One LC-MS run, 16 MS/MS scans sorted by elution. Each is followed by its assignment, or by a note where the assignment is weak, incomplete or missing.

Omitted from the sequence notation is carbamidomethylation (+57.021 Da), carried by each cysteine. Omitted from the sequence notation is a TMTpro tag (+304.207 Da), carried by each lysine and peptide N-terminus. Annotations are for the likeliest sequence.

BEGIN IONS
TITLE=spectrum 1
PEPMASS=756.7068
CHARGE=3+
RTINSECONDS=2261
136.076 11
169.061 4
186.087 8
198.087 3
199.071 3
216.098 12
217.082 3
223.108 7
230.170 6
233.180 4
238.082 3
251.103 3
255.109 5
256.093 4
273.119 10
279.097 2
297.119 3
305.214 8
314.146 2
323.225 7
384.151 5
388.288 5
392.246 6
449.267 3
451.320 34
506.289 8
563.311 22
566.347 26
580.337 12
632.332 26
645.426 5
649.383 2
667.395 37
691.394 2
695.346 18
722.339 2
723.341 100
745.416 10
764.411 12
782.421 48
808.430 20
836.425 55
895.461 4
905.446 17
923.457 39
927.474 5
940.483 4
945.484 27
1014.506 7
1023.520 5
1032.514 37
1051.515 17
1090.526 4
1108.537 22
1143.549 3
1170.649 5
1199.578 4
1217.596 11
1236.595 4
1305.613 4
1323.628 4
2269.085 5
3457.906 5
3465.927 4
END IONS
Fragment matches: 723.341 [b5], 836.425 [b6], 782.421 [y4], 923.457 [b7], 667.395 [y3], 1032.514 [y6], 451.320 [y1], 945.484 [y5], 566.347 [y2], 1108.537 [b9], 563.311 [b4], 808.430 [a6], 695.346 [a5], 1051.515 [b8], 905.446 [b7-H2O], 216.098 [internal SQ], 764.411 [y4-H2O], 1217.596 [y8], 136.076 [imm(Y)], 273.119 [internal SQG], 506.289 [b3], 186.087 [internal QG], 305.214 [tag ion], 1014.506 [y6-H2O], 223.108 [internal SY-CO], 392.246 [b1], 1023.520 [a8], 255.109 [internal SQG-H2O], 927.474 [y5-H2O], 1236.595 [b10], 1305.613 [b11-H2O], 895.461 [a7], 1199.578 [y8-H2O], 1323.628 [b11], 1090.526 [b9-H2O], 199.071 [internal DT-H2O], 449.267 [b2], 198.087 [internal SQ-H2O], 1143.549 [y7-NH3], 251.103 [internal SY], 217.082 [internal DT], 314.146 [internal QGQ], 649.383 [y3-H2O], 279.097 [internal YD]
Candidate peptides:
#1 SGGGCISQGQSYDTDK - 0.99

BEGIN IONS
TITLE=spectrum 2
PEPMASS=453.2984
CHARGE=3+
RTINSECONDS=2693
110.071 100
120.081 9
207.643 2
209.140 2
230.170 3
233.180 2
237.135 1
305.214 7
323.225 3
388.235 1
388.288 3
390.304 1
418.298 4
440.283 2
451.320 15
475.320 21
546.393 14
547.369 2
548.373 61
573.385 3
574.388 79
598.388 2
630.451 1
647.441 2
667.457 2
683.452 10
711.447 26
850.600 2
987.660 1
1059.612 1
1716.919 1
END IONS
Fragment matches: 110.071 [imm(H)], 574.388 [b3], 548.373 [y2], 711.447 [b4], 475.320 [b2], 451.320 [y1], 546.393 [a3], 683.452 [a4], 305.214 [tag ion], 418.298 [b1], 647.441 [y3], 209.140 [internal VH-CO], 237.135 [internal VH], 390.304 [a1]
Candidate peptides:
#1 IGVHVPK - 0.99

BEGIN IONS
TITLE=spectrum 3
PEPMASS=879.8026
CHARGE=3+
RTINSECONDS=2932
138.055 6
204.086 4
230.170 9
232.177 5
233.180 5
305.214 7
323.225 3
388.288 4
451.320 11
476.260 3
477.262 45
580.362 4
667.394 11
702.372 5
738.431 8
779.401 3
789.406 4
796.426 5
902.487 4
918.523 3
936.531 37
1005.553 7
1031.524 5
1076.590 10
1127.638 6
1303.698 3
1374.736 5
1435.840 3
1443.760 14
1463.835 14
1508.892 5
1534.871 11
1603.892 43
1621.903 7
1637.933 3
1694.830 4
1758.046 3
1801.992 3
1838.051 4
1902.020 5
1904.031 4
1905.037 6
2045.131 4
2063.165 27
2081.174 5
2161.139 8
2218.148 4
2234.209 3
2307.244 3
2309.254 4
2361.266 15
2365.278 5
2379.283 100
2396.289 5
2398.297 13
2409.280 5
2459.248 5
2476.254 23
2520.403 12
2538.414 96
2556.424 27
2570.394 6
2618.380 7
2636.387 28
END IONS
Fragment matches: 477.262 [b2], 1603.892 [b10-H3PO4], 936.531 [y6], 2063.165 [y14-H3PO4], 1463.835 [b8], 451.320 [y1], 667.394 [y3], 1534.871 [b9], 1076.590 [y8-H3PO4], 2161.139 [y14], 738.431 [y4], 305.214 [tag ion], 1005.553 [y7-H3PO4], 1031.524 [b7], 1508.892 [y9-H3PO4], 702.372 [b4], 902.487 [b6], 580.362 [y2], 1838.051 [y12-H3PO4], 789.406 [b5], 1801.992 [b12-H3PO4], 1435.840 [a8], 1637.933 [y10-H3PO4], 918.523 [y6-H2O]
Candidate peptides:
#1 GDPQSLEKAS(+79.97)PTASEK - 0.98

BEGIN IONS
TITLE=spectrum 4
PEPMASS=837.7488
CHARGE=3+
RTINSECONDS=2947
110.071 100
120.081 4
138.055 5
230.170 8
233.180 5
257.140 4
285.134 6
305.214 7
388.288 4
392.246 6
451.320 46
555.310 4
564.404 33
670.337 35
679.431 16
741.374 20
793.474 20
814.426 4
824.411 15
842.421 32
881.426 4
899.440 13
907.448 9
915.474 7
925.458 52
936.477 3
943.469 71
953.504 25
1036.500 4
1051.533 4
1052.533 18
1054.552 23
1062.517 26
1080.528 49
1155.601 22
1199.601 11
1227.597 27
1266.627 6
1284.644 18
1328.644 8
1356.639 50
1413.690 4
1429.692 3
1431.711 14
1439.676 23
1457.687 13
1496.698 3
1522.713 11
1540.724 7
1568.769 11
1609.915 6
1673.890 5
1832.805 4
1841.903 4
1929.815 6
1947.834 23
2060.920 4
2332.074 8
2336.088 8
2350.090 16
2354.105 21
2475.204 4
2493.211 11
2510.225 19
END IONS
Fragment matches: 110.071 [imm(H)], 943.469 [b6], 925.458 [b6-H2O], 1356.639 [b9], 1080.528 [b7], 451.320 [y1], 670.337 [b3], 564.404 [y2], 842.421 [b5], 1227.597 [b8], 1062.517 [b7-H2O], 953.504 [y5], 1054.552 [y6], 1947.834 [b14], 1439.676 [b10-H2O], 1155.601 [y7], 793.474 [y4], 741.374 [b4], 1052.533 [a7], 1284.644 [y8], 679.431 [y3], 824.411 [b5-H2O], 1431.711 [y9], 1457.687 [b10], 1199.601 [a8], 1568.769 [y10], 1328.644 [a9], 1540.724 [b11-H2O], 305.214 [tag ion], 915.474 [a6], 1929.815 [b14-H2O], 1266.627 [y8-H2O], 392.246 [b1], 285.134 [internal HF], 120.081 [imm(F)], 2060.920 [b15], 1832.805 [b13], 555.310 [b2], 257.140 [internal HF-CO], 1413.690 [y9-H2O], 814.426 [a5], 1841.903 [y13], 1429.692 [a10], 936.477 [y5-NH3]
Candidate peptides:
#1 SYDATTHFETTCNDIK - 0.99

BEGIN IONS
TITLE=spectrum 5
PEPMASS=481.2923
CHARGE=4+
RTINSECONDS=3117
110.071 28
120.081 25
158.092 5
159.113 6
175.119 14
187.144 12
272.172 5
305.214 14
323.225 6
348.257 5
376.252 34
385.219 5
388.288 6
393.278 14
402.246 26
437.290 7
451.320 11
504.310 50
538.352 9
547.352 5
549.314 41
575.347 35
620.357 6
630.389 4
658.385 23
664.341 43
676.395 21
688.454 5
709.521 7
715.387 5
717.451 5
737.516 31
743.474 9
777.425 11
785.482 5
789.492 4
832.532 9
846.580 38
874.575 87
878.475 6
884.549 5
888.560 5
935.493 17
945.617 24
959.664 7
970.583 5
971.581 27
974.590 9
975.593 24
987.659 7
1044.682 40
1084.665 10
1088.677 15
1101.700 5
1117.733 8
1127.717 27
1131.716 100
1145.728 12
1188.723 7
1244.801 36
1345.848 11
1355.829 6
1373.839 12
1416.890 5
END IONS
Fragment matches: 874.575 [b2], 664.341 [y6], 549.314 [y5], 1044.682 [b4], 846.580 [a2], 737.516 [b1], 110.071 [imm(H)], 1127.717 [b5-H2O], 402.246 [y4], 120.081 [imm(F)], 935.493 [y9], 305.214 [tag ion], 175.119 [y1], 1145.728 [b5], 1373.839 [b7], 777.425 [y7], 1345.848 [a7], 1117.733 [a5], 959.664 [a3], 987.659 [b3], 709.521 [a1], 1355.829 [b7-H2O], 878.475 [y8], 385.219 [y4-NH3], 158.092 [y1-NH3]
Candidate peptides:
#1 KHLGTLN(+0.98)FGGIR - 0.99

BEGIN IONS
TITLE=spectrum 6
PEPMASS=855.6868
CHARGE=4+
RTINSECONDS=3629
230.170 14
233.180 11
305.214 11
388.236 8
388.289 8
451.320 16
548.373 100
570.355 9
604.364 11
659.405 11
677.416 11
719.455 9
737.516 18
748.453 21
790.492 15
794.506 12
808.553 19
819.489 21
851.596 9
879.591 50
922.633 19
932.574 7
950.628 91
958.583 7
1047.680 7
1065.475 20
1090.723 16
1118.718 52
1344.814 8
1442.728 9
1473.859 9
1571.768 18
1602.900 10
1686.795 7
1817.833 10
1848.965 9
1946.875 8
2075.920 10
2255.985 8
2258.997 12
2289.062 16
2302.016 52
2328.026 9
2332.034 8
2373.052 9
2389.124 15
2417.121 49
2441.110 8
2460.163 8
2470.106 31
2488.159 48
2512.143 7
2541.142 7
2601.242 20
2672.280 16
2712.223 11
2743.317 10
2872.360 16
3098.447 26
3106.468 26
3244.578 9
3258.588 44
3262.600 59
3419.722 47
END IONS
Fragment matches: 548.373 [y2], 950.628 [b4], 2302.016 [y17], 1118.718 [b6], 879.591 [b3], 2417.121 [b16], 2488.159 [b17], 3419.722 [precursor], 2470.106 [y19], 819.489 [y5], 748.453 [y4], 2601.242 [b18], 808.553 [b2], 922.633 [a4], 1571.768 [y11], 737.516 [b1], 2872.360 [b21], 1090.723 [a6], 451.320 [y1], 2672.280 [b19], 2289.062 [b15], 2389.124 [a16], 677.416 [y3], 305.214 [tag ion], 659.405 [y3-H2O], 2743.317 [b20], 1817.833 [y13], 1602.900 [b10], 2075.920 [y15], 851.596 [a3], 1442.728 [y10], 2373.052 [y18], 1848.965 [b12], 1473.859 [b9], 1946.875 [y14], 2460.163 [a17], 1344.814 [b8], 2541.142 [y20], 932.574 [y6], 1686.795 [y12], 1047.680 [b5]
Candidate peptides:
#1 KAAAPAPEEEMDECEQALAAEPK + a sodium ion in place of a proton (+21.982 Da) (site open) - 0.90

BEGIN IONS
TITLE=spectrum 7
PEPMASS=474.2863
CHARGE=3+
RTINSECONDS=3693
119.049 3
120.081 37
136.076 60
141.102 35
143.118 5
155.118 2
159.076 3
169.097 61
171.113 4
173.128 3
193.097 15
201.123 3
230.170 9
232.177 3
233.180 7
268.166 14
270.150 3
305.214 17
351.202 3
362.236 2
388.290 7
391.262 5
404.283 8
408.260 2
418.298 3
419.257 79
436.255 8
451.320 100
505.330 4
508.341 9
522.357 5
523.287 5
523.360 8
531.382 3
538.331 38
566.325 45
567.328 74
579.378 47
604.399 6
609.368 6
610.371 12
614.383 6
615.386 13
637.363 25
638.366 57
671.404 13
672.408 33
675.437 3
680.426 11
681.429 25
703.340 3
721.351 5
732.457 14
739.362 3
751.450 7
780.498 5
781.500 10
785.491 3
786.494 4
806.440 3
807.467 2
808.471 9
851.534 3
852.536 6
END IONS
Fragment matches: 451.320 [y1], 419.257 [b1], 136.076 [imm(Y)], 566.325 [b2], 538.331 [a2], 120.081 [imm(F)], 637.363 [b3], 305.214 [tag ion], 671.404 [y3], 614.383 [y2], 609.368 [a3], 143.118 [internal LG-CO], 391.262 [a1], 171.113 [internal LG], 807.467 [b5]
Candidate peptides:
#1 NFALGYK - 0.99

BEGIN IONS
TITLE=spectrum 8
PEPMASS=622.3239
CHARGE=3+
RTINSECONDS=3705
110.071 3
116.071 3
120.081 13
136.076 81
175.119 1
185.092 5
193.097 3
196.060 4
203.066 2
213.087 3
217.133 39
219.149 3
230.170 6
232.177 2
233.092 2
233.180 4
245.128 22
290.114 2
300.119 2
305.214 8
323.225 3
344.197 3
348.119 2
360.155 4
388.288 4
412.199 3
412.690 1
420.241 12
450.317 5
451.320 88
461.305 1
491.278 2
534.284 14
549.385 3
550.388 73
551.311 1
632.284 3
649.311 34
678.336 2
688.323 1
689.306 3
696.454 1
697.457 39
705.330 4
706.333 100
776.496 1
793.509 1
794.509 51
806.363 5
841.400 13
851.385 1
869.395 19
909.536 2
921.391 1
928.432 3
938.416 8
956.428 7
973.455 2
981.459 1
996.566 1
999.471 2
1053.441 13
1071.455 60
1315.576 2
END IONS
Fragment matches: 706.333 [b4], 451.320 [y1], 136.076 [imm(Y)], 550.388 [y2], 1071.455 [b7], 794.509 [y4], 217.133 [internal PF-CO], 697.457 [y3], 649.311 [b3], 245.128 [internal PF], 869.395 [b5], 534.284 [b2], 841.400 [a5], 120.081 [imm(F)], 1053.441 [b7-H2O], 420.241 [b1], 938.416 [b6-H2O], 305.214 [tag ion], 956.428 [b6], 185.092 [internal DP-CO], 360.155 [internal DPF], 213.087 [internal DP], 344.197 [internal PFV], 928.432 [a6], 689.306 [b4-NH3], 632.284 [b3-NH3], 909.536 [y5], 300.119 [internal SDP], 203.066 [internal SD], 678.336 [a4], 1315.576 [b9], 688.323 [b4-H2O], 851.385 [b5-H2O], 996.566 [y6], 776.496 [y4-H2O]
Candidate peptides:
#1 DNN(+0.98)GYSDPFVK - 0.99

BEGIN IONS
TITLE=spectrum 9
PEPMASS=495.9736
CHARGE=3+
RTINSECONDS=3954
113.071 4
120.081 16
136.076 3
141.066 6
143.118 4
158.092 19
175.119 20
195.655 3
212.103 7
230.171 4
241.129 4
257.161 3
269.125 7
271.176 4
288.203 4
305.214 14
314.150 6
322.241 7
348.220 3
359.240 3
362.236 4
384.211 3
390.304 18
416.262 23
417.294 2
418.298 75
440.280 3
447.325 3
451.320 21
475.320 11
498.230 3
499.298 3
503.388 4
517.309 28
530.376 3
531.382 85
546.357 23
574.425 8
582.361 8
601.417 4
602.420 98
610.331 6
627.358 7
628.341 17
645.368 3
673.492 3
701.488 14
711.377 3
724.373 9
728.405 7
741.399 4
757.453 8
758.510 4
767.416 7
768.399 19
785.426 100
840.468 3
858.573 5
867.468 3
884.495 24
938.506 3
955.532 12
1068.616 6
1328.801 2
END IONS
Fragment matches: 785.426 [y8], 602.420 [b3], 531.382 [b2], 418.298 [b1], 517.309 [y5], 884.495 [y9], 416.262 [y4], 175.119 [y1], 768.399 [y8-NH3], 158.092 [y1-NH3], 390.304 [a1], 628.341 [y6-NH3], 701.488 [b4], 305.214 [tag ion], 955.532 [y10], 574.425 [a3], 212.103 [internal T(-18.01)Q], 627.358 [y6-H2O], 728.405 [y7], 269.125 [internal GT(-18.01)Q], 767.416 [y8-H2O], 141.066 [internal GT(-18.01)], 1068.616 [y11], 503.388 [a2], 288.203 [y2], 758.510 [b5], 271.176 [y2-NH3], 113.071 [internal GT(-18.01)-CO], 645.368 [y6], 867.468 [y9-NH3], 359.240 [y3], 499.298 [y5-H2O], 938.506 [y10-NH3], 384.211 [y8-H2O^2], 673.492 [a4], 711.377 [y7-NH3]
Candidate peptides:
#1 ILAVGT(-18.01)QTGALR - 0.90

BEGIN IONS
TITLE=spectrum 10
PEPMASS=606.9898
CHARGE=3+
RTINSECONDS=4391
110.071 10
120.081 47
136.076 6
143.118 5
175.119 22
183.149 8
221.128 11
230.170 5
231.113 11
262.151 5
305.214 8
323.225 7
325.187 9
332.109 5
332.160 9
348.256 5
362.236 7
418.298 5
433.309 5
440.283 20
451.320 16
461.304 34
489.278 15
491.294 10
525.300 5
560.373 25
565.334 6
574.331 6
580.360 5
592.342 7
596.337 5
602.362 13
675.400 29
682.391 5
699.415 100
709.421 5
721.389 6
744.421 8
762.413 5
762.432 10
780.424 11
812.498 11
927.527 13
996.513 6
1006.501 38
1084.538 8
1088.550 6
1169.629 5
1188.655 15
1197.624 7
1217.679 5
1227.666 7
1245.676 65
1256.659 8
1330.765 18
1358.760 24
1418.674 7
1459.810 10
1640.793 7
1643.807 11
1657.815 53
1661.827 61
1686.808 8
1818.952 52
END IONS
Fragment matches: none
Candidate peptides: no reliable match

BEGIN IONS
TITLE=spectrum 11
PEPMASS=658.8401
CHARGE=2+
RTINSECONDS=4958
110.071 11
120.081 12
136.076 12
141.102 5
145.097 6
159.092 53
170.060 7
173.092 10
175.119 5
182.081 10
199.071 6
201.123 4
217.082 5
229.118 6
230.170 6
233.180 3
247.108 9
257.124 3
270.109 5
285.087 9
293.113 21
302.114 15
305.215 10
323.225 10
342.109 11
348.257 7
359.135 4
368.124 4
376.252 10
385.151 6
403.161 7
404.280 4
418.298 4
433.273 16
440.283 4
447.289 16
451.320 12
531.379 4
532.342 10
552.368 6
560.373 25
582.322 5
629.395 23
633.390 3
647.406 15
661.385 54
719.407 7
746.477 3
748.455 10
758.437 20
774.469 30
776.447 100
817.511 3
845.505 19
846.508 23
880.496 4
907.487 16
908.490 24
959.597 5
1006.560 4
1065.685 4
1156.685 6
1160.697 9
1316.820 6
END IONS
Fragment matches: 776.447 [b5], 560.373 [b3], 629.395 [b4-H2O], 293.113 [y2-H2O], 758.437 [b5-H2O], 907.487 [b6], 447.289 [b2], 647.406 [b4], 136.076 [imm(Y)], 182.081 [y1], 305.215 [tag ion], 748.455 [a5], 376.252 [b1], 348.257 [a1], 1006.560 [b7]
Candidate peptides:
#1 AALSEMVEY - 0.99

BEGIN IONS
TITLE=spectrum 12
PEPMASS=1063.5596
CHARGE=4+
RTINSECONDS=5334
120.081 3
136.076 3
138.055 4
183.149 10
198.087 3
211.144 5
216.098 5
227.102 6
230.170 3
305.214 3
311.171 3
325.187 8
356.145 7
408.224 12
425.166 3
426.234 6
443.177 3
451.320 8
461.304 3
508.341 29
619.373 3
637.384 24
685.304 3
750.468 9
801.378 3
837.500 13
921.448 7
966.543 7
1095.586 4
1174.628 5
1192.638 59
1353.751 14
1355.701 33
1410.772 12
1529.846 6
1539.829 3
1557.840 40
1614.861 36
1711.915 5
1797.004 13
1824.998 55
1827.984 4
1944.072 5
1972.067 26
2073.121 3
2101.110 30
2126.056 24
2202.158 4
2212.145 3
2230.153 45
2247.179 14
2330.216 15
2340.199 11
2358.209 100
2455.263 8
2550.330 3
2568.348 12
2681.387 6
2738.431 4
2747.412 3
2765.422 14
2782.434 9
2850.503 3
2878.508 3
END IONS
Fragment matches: 2358.209 [b16], 1192.638 [y8], 1824.998 [b12], 2230.153 [b15], 1557.840 [b9], 1614.861 [b10], 1355.701 [y9], 2101.110 [b14], 508.341 [y2], 1972.067 [b13], 637.384 [y3], 2330.216 [a16], 2765.422 [b20-H2O], 1353.751 [b7], 837.500 [y5], 1797.004 [a12], 2568.348 [b18], 1410.772 [b8], 2340.199 [b16-H2O], 183.149 [internal PI-CO], 750.468 [y4], 451.320 [y1], 2455.263 [b17], 325.187 [internal PIN], 921.448 [b6], 356.145 [internal PEE], 966.543 [y6], 426.234 [internal PINT], 1529.846 [a9], 227.102 [internal PE], 1944.072 [a13], 216.098 [internal NT], 211.144 [internal PI], 1174.628 [y8-H2O], 1711.915 [b11], 2202.158 [a15], 1095.586 [y7], 120.081 [imm(F)], 2878.508 [b21-H2O], 443.177 [internal PEES], 461.304 [b2], 1539.829 [b9-H2O], 2073.121 [a14], 685.304 [internal PEESLE], 2212.145 [b15-H2O], 136.076 [imm(Y)], 2550.330 [b18-H2O], 305.214 [tag ion], 619.373 [y3-H2O], 198.087 [internal NT-H2O]
Candidate peptides:
#1 GVSEEDKGFGPIFEEQPINTIYPEESLEGK - 0.99

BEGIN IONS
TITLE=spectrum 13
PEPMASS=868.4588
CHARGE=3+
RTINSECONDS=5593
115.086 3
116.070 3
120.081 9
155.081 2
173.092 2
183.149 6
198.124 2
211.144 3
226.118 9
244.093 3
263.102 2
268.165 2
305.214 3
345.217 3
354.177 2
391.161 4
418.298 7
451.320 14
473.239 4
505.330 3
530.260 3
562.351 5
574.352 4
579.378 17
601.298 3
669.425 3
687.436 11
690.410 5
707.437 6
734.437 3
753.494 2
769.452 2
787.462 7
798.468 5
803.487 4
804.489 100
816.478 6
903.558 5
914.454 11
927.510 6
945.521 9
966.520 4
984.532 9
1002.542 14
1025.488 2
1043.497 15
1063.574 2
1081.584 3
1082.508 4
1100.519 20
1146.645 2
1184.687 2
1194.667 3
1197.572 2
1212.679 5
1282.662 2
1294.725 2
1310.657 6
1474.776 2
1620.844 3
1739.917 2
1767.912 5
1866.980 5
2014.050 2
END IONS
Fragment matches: 804.489 [y4], 1100.519 [b7], 579.378 [y2], 1043.497 [b6], 451.320 [y1], 1002.542 [b7-H3PO4], 914.454 [b5], 687.436 [b4-H3PO4], 945.521 [b6-H3PO4], 226.118 [internal PQ], 120.081 [imm(F)], 787.462 [y4-NH3], 418.298 [b1], 707.437 [y3], 1310.657 [b9], 183.149 [internal PL-CO], 816.478 [b5-H3PO4], 690.410 [y3-NH3], 562.351 [y2-NH3], 1212.679 [b9-H3PO4], 903.558 [y5], 473.239 [internal PLFD], 574.352 [b3-H3PO4], 1082.508 [b7-H2O], 966.520 [y14^2], 391.161 [internal FDQ], 601.298 [internal PLFDQ], 244.093 [internal DQ], 305.214 [tag ion], 505.330 [b2], 211.144 [internal PL], 155.081 [internal GP], 263.102 [internal FD], 354.177 [internal PQQ], 1025.488 [b6-H2O], 198.124 [internal PQ-CO], 1146.645 [y7], 268.165 [internal GPL], 1197.572 [b8], 1282.662 [a9], 1474.776 [b11-H3PO4]
Candidate peptides:
#1 LSS(+79.97)IEEGPLFDQVPQQK - 0.98

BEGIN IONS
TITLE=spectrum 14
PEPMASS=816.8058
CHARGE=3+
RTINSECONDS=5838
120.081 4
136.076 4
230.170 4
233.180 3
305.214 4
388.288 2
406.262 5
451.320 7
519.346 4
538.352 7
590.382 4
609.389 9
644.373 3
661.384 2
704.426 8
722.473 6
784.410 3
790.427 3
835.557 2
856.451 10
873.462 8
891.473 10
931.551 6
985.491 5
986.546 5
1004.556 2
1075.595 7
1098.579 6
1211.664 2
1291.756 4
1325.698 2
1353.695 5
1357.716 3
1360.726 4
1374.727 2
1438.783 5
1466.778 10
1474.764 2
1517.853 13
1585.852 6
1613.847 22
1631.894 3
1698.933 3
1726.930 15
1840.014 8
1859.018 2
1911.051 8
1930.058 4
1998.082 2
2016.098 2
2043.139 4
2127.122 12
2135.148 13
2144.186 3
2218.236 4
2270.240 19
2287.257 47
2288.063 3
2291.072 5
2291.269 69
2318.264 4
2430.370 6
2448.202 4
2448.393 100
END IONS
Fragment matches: 2448.393 [precursor], 1613.847 [b12], 1726.930 [b13], 1517.853 [y11], 1466.778 [b11], 609.389 [y3], 704.426 [b4], 1840.014 [b14], 1911.051 [b15], 538.352 [y2], 451.320 [y1], 722.473 [y4], 1585.852 [a12], 931.551 [b6], 1438.783 [a11], 406.262 [b1], 1353.695 [b10], 120.081 [imm(F)], 590.382 [b3], 519.346 [b2], 2043.139 [y16], 305.214 [tag ion], 1930.058 [y15], 1631.894 [y12], 1698.933 [a13], 835.557 [y5], 1859.018 [y14], 1325.698 [a10], 1998.082 [b16]
Candidate peptides:
#1 TLANLNPESSLFIIASK plus a sodium ion in place of a proton (+21.982 Da), site not determined - 0.90

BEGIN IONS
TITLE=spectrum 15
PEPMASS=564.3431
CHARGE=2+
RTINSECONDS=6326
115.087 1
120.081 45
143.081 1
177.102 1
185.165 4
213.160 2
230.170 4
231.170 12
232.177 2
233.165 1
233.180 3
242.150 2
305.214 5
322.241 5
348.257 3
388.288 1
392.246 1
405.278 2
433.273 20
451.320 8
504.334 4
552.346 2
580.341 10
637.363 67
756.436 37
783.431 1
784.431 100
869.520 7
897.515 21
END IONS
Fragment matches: 784.431 [b4], 637.363 [b3], 120.081 [imm(F)], 756.436 [a4], 897.515 [b5], 433.273 [b1], 231.170 [y2], 580.341 [b2], 869.520 [a5], 305.214 [tag ion], 405.278 [a1], 213.160 [y2-H2O], 552.346 [a2]
Candidate peptides:
#1 QFGFIVL - 0.95

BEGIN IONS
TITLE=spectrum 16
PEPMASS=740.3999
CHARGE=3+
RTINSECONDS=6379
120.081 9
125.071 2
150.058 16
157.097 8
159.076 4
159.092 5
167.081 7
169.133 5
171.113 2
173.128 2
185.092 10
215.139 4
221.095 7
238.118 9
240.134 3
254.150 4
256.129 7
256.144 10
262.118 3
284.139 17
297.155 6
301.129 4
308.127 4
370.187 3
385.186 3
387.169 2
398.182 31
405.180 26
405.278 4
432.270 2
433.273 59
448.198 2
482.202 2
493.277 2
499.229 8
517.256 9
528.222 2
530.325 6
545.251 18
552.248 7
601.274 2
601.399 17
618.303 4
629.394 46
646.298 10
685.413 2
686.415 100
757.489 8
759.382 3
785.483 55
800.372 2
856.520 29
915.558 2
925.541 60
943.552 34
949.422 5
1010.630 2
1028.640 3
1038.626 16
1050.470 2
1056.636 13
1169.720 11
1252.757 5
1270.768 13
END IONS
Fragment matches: 686.415 [b4], 925.541 [b7-H2O], 433.273 [b1], 785.483 [b5], 629.394 [b3], 943.552 [b7], 398.182 [internal PWN], 856.520 [b6], 405.180 [y4], 545.251 [internal PWNF], 284.139 [internal PW], 601.399 [a3], 1038.626 [b8-H2O], 150.058 [y1], 1270.768 [b10], 1056.636 [b8], 1169.720 [b9], 185.092 [internal PS], 256.144 [internal PW-CO], 120.081 [imm(F)], 238.118 [internal PSA-H2O], 157.097 [internal VG], 757.489 [a5], 499.229 [internal TPWN], 221.095 [y2], 167.081 [internal PS-H2O], 256.129 [internal PSA], 552.248 [y5], 530.325 [b2], 949.422 [y8], 159.092 [imm(W)], 1252.757 [b10-H2O], 215.139 [internal IT], 254.150 [internal PVG], 159.076 [internal AS], 308.127 [y3], 405.278 [a1], 301.129 [internal WN], 385.186 [internal TPW], 1028.640 [a8], 262.118 [internal NF], 448.198 [internal WNF], 915.558 [a7], 387.169 [y4-H2O], 1050.470 [y9], 171.113 [internal VA]
Candidate peptides:
#1 QPVGVASIITPWNFPSAM - 0.99

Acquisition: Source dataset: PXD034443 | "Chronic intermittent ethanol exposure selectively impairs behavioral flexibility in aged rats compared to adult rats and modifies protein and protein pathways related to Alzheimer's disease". Taxonomy: Rattus norvegicus. Recorded for this sample: material: hippocampus; time: aged (70 weeks old at start); tmt mix: ethanol gavage and water gavage rats; fraction: 18. Cleaved with trypsin. Instrument of acquisition: Q Exactive HF.